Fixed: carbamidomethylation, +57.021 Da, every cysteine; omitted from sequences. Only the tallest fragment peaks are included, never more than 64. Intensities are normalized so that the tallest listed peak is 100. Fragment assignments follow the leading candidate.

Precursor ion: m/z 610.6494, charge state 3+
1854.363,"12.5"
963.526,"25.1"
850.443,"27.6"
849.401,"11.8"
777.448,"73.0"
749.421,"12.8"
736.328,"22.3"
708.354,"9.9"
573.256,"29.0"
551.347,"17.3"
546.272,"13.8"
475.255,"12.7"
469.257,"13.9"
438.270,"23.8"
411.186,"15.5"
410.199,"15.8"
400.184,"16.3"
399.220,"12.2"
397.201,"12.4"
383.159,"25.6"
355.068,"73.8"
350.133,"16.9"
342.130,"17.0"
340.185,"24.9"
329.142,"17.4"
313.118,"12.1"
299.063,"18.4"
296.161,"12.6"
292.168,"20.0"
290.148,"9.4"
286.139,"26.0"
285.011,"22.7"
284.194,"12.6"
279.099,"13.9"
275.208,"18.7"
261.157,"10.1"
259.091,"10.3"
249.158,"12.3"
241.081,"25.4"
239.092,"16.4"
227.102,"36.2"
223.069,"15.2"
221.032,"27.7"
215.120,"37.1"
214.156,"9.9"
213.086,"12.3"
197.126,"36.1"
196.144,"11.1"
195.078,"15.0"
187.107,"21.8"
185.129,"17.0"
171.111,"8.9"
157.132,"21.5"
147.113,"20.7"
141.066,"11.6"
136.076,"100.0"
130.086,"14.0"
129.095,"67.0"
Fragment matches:
136.076	imm. Y
777.448	y6
573.256	b5-H2O
963.526	y8
340.185	int PEI
438.270	y3
736.328	b6-H2O
147.113	y1
275.208	y2
551.347	y4
342.130	int DPE
350.133	int ADY
410.199	b4-H2O
411.186	b4-NH3
130.086	y1-NH3
296.161	b3-NH3
849.401	b7-H2O
214.156	a2
Interpretation: QLADYYLADPEIYKK
Conf.: 90%
Elemental formula: C86H128N18O26
Calculated monoisotopic mass: 1828.9247 Da
Mass error: +0.9 ppm
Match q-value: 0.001
Protein: Penicillin-binding protein 2B (penA, P0A3M5)
Position in protein: 115-129
Precursor neutral mass: 1828.926 Da

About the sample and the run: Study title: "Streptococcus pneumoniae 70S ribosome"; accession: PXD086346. The sample was taken from Streptococcus pneumoniae TIGR4. Sample details: strain: TIGR4; material: purified 70S ribosome; genotype: wild type; extract: in-gel trypsin digest, three gel slices. The proteins had been digested by trypsin. Measured on Q Exactive HF.